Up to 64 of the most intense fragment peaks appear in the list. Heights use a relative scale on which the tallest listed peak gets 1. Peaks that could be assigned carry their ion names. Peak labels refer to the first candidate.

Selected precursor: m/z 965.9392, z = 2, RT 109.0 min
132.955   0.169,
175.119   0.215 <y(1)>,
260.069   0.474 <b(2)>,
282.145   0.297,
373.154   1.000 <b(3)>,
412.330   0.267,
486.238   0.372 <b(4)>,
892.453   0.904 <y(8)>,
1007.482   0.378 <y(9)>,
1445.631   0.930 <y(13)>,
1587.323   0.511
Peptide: (fo)-AC(cam)LISMGYDLGEAEFAR (tentative, 40%)

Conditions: Sample origin: Mus musculus. Sample details: material: soleus muscle fiber sarcoplasm, laser-microdissected; extract: tryptic digest. Digestion enzyme: trypsin. MS used: Q Exactive.